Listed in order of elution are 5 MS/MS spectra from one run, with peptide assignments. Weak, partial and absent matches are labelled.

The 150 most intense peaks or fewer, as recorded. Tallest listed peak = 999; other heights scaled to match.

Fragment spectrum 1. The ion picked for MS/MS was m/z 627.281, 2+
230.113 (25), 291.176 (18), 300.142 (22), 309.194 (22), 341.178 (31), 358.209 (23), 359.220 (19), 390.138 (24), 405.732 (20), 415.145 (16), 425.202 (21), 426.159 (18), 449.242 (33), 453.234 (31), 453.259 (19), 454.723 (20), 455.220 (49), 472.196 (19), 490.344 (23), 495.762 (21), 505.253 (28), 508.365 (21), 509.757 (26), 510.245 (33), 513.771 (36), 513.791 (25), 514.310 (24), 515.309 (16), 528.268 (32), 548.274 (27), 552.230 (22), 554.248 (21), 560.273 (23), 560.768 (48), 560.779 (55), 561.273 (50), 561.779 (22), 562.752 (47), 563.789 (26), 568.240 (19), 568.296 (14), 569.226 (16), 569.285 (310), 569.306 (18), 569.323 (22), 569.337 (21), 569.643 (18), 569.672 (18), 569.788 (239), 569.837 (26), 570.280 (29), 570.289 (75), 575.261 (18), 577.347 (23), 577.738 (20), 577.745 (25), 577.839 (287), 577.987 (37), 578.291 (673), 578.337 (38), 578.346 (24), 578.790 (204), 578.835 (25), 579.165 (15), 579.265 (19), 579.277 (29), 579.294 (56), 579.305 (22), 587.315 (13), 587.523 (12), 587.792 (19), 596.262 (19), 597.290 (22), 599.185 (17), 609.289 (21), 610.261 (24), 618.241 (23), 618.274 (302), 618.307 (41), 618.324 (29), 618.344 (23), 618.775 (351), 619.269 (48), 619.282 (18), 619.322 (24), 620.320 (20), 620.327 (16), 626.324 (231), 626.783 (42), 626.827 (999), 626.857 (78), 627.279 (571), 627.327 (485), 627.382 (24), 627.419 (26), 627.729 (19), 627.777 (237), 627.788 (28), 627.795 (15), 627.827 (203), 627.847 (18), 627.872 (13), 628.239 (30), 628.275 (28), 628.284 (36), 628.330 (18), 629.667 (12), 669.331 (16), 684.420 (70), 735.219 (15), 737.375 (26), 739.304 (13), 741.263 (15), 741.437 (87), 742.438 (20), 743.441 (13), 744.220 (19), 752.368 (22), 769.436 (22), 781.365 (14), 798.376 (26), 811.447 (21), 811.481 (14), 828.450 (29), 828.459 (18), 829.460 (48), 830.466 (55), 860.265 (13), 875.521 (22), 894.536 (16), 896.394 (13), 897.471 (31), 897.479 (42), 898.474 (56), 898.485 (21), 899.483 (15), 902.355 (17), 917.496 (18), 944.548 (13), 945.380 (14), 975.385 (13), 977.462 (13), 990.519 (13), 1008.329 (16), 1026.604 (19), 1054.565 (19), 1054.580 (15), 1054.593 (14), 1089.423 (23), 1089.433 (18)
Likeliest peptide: ESES[Phospho]GGLRPNK - 0.90; or ES[Phospho]ESGGLRPNK - 0.05
Modified residues: phosphorylation on S4 | Calculated mass: 1252.5449 Da | Share of listed intensity explained: 31% | Source protein: Mediator of RNA polymerase II transcription subunit 8 (MED8, Q96G25) | Organism: Homo sapiens | Neutral mass: 1252.547 Da
Fragment assignments under the best match: 341.18 -> y3-NH3, 358.21 -> y3, 405.73 -> y8-H3PO4 2+, 415.15 -> b4-H3PO4, 454.72 -> y8 2+, 513.77 -> y10-H3PO4 2+, 514.31 -> y4, 515.31 -> y4 isotope, 554.25 -> y10-NH3 2+, 562.75 -> y10 2+, 578.29 -> prec-H3PO4 2+, 578.79 -> prec-H3PO4 2+ isotope, 618.27 -> prec-H2O 2+, 618.78 -> prec-NH3 2+, 619.28 -> prec-NH3 2+ isotope, 627.28 -> prec 2+, 684.42 -> y6, 741.44 -> y7, 742.44 -> y7 isotope, 743.44 -> y7 2nd isotope, 798.38 -> b8-H3PO4, 975.39 -> b9-H2O, 1089.43 -> b10-H2O

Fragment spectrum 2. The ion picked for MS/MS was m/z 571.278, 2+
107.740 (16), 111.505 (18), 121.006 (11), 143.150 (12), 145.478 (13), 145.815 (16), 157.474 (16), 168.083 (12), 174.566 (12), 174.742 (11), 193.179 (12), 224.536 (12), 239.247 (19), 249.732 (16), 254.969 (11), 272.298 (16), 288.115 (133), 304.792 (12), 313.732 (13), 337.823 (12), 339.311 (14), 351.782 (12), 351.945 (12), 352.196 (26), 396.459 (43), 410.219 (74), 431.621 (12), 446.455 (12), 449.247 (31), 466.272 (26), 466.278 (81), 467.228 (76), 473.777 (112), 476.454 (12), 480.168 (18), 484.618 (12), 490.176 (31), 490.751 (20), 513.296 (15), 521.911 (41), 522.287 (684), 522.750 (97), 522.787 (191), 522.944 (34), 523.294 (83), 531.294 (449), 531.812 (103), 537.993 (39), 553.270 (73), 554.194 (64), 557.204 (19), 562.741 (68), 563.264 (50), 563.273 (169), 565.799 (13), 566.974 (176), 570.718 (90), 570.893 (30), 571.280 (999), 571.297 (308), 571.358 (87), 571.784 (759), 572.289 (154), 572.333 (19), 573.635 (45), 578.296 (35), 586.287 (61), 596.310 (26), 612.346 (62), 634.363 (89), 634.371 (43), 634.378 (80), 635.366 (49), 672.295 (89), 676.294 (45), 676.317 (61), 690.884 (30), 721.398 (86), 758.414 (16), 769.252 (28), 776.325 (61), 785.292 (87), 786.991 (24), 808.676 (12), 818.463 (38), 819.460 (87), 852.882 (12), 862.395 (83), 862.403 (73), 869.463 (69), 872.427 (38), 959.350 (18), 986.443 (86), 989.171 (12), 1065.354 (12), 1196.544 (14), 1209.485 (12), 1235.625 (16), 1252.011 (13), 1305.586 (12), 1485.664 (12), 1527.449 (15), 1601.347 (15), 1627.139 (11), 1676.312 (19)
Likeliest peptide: RS[Phospho]PSPAPPPR - 0.99
Modified residues: phosphorylation on S2 | Calculated mass: 1140.5441 Da | Share of listed intensity explained: 44% | Source protein: Serine/arginine repetitive matrix protein 1 (SRRM1, Q8IYB3) | Organism: Homo sapiens | Neutral mass: 1140.541 Da
Fragment assignments: 352.20 -> y3-NH3, 410.22 -> b4-H3PO4, 449.25 -> y4-NH3, 466.28 -> y4, 490.18 -> b4-H2O, 522.29 -> prec-H3PO4 2+, 522.79 -> prec-H3PO4 2+ isotope, 571.28 -> prec 2+, 571.78 -> prec 2+ isotope, 572.29 -> prec 2+ 2nd isotope, 578.30 -> b6-H3PO4, 634.37 -> y6, 676.29 -> b6, 721.40 -> y7, 818.46 -> y8, 869.46 -> b9-H3PO4

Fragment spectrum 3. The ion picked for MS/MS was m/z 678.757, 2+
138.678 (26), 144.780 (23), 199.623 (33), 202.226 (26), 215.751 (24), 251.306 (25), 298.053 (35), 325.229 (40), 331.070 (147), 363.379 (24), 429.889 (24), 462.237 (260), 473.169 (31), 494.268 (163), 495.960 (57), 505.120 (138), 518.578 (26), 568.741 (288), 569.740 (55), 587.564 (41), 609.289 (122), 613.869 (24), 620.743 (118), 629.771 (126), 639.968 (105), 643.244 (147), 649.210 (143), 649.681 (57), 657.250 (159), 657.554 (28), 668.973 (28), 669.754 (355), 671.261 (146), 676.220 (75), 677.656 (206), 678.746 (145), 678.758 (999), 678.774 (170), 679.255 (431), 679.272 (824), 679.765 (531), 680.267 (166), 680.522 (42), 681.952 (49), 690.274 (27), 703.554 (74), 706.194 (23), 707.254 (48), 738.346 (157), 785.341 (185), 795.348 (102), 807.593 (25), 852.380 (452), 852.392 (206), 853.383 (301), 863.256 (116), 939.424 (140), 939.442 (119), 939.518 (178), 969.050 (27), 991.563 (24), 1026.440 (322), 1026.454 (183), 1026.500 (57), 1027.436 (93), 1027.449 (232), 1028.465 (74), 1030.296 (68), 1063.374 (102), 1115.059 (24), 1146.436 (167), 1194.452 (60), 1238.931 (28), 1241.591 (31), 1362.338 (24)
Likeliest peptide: SY[Phospho]SSGGEDGYVR - 0.90; or S[Phospho]YSSGGEDGYVR - 0.10
Modified residues: phosphorylation on Y2 | Calculated mass: 1355.5031 Da | Share of listed intensity explained: 39% | Source protein: Eukaryotic translation initiation factor 3 subunit I (EIF3I, Q13347) | Organism: Homo sapiens | Neutral mass: 1355.499 Da
Fragment assignments under the best match: 331.07 -> b2, 494.27 -> y4, 609.29 -> y5, 629.77 -> prec-H3PO4 2+, 669.75 -> prec-H2O 2+, 678.76 -> prec 2+, 679.26 -> prec 2+ isotope, 738.35 -> y6, 795.35 -> y7, 852.38 -> y8, 853.38 -> y8 isotope, 863.26 -> b8, 939.42 -> y9, 1026.45 -> y10, 1027.45 -> y10 isotope

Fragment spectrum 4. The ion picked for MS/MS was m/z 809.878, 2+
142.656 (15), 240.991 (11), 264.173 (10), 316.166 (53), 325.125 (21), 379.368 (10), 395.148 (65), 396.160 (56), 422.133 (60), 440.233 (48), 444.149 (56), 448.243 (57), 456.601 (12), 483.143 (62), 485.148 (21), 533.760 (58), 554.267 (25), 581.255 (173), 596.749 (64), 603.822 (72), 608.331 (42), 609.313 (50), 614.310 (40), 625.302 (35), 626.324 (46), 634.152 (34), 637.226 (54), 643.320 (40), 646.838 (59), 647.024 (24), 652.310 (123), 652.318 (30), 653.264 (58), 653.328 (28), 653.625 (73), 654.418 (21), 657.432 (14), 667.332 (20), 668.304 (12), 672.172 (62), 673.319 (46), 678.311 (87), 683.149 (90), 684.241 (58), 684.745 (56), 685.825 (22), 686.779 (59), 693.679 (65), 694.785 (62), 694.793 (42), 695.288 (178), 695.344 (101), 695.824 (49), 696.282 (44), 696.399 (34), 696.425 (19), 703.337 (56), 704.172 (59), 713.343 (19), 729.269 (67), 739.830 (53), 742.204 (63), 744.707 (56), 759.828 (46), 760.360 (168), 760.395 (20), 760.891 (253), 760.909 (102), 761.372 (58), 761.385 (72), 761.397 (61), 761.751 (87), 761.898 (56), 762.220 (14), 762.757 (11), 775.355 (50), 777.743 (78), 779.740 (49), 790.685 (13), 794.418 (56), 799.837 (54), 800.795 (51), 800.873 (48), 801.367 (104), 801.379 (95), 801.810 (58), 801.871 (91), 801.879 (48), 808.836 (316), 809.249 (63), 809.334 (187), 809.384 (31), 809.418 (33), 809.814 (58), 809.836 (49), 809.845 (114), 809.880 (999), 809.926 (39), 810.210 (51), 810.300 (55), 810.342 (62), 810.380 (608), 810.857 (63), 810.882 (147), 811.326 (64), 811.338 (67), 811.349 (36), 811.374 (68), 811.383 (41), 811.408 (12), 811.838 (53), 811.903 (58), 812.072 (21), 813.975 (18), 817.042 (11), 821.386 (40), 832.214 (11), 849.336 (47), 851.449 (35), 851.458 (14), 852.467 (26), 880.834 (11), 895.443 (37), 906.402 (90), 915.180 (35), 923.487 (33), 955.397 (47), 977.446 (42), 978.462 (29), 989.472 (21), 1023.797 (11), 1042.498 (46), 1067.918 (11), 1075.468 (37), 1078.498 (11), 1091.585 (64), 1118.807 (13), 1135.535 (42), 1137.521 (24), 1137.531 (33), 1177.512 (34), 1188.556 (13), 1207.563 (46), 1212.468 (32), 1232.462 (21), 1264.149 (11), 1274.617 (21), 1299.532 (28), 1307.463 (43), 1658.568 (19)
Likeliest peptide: LDSPAGTALS[Phospho]PSGHTK - 0.80; or LDSPAGTALSPSGHT[Phospho]K - 0.05
Source protein: Pyrroline-5-carboxylate reductase 1, mitochondrial (PYCR1, P32322) | Organism: Homo sapiens | Neutral mass: 1617.741 Da
Fragment assignments under the best match: 440.23 -> y9-H3PO4 2+, 626.32 -> y6, 646.84 -> y14-H3PO4 2+, 652.31 -> y13 2+, 695.34 -> b8-H2O, 695.82 -> y14 2+, 713.34 -> b8, 760.89 -> prec-H3PO4 2+, 800.87 -> prec-H2O 2+, 801.37 -> prec-NH3 2+, 801.87 -> prec-NH3 2+ isotope, 809.88 -> prec 2+, 895.44 -> b10-H3PO4, 906.40 -> y8, 977.45 -> y9, 1078.50 -> y10, 1135.54 -> y11, 1177.51 -> b12, 1188.56 -> y12-H2O

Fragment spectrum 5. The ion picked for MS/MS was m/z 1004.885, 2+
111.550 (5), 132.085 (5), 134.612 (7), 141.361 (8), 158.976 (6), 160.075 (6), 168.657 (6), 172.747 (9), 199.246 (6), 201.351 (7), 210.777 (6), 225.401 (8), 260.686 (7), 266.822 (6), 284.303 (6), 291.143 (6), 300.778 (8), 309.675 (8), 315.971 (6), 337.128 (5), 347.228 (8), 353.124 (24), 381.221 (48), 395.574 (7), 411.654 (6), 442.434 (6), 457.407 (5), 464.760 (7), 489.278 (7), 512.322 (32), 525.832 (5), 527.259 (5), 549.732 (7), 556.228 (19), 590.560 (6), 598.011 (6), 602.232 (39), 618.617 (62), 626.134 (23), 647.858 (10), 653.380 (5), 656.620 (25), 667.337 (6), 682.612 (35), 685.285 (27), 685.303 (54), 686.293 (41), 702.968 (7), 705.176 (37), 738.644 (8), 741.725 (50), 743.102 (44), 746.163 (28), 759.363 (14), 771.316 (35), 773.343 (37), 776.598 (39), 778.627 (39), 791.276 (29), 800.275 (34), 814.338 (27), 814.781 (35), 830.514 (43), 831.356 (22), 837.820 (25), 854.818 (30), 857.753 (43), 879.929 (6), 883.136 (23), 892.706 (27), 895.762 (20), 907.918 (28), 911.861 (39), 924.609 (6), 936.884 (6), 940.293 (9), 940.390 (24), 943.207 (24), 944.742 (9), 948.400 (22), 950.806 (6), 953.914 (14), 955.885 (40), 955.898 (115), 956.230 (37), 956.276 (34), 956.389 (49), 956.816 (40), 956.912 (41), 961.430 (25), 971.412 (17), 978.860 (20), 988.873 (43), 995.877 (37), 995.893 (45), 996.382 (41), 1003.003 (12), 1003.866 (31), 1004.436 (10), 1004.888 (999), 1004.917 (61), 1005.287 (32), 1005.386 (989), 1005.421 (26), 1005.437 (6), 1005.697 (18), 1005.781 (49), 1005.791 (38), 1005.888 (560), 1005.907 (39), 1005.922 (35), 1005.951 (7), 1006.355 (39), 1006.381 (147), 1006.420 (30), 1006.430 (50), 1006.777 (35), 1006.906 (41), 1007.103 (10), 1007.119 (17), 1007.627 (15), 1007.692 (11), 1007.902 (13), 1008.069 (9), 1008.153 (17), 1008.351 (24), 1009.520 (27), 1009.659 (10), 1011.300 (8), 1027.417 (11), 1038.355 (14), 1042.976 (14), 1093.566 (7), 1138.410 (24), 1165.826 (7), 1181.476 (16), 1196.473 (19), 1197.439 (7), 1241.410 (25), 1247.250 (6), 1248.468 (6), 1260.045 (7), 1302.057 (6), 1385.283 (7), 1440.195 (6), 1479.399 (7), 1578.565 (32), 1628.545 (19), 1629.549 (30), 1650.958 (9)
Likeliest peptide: WNS[Phospho]PAEEGSSDC[Carbamidomethyl]EVFSK - 0.60; or WNSPAEEGS[Phospho]SDC[Carbamidomethyl]EVFSK - 0.30
Source protein: Heat shock 70 kDa protein 4 (HSPA4, P34932) | Organism: Homo sapiens | Neutral mass: 2007.755 Da
Fragment assignments under the best match: 381.22 -> y3, 549.73 -> y10-NH3 2+, 771.32 -> y14 2+, 854.82 -> y15 2+, 911.86 -> y16 2+, 940.39 -> b9-H3PO4, 955.90 -> prec-H3PO4 2+, 971.41 -> y8, 995.88 -> prec-H2O 2+, 996.38 -> prec-H2O 2+ isotope, 1004.89 -> prec 2+, 1005.39 -> prec 2+ isotope, 1027.42 -> b10-H3PO4, 1038.36 -> b9, 1628.55 -> b14, 1629.55 -> b14 isotope

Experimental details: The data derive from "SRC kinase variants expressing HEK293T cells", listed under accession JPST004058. Taxon: Homo sapiens. The sample: strain: HEK293T; material: cell lysate; extract: TiO2 phosphopeptide enrichment. Digested with trypsin.